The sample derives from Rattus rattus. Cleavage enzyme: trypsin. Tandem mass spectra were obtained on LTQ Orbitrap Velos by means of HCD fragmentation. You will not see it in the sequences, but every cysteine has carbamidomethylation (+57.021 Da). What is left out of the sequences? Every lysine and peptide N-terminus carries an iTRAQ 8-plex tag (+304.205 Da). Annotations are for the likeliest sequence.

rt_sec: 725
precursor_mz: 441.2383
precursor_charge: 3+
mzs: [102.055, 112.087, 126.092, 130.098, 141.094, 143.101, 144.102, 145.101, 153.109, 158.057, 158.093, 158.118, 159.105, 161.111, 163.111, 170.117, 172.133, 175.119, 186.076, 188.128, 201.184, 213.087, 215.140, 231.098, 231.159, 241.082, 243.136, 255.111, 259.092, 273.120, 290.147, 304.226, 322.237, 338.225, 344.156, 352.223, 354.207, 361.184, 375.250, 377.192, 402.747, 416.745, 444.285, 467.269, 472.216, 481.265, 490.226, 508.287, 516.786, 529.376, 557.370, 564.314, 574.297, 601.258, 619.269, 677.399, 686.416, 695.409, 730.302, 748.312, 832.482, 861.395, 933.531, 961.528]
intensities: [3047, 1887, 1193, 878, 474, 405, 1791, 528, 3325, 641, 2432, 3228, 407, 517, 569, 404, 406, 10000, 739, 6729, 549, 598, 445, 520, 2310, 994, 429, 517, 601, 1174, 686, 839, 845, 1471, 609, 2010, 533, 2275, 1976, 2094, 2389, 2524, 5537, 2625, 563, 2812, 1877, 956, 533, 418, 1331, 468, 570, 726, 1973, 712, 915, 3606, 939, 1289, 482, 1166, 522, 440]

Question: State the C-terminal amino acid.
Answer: Arginine, symbol R.

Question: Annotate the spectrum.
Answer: 102.055 -> Imm-E | 112.087 -> Imm-R-NH3 | 158.093 -> y(1)-NH3 | 175.119 -> y(1) | 215.140 -> int(LE-CO) | 231.098 -> int(EE-CO) | 231.159 -> b(1)++ | 241.082 -> int(EE-H2O) | 243.136 -> int(LE) | 259.092 -> int(EE) | 273.120 -> y(2)-NH3 | 290.147 -> y(2) | 344.156 -> y(3)-NH3 | 352.223 -> b(3)++ | 361.184 -> y(3) | 416.745 -> b(4)++ | 472.216 -> y(4)-H2O | 481.265 -> b(5)++ | 490.226 -> y(4) | 516.786 -> b(6)++ | 557.370 -> b(2)-NH3 | 574.297 -> b(7)++ | 601.258 -> y(5)-H2O | 619.269 -> y(5) | 686.416 -> b(3)-NH3 | 730.302 -> y(6)-H2O | 748.312 -> y(6) | 832.482 -> b(4) | 861.395 -> y(7) | 933.531 -> a(5) | 961.528 -> b(5)

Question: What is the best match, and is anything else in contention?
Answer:
* RLEEEADR (confidence 0.99)

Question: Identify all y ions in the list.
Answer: y1, y2, y3, y4, y5, y6 and y7.

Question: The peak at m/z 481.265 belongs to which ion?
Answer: The identity of the m/z 481.265 peak is b(5)++: the first 5 residues (RLEEE), charge 2+.

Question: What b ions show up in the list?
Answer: b1, b3, b4, b5, b6 and b7.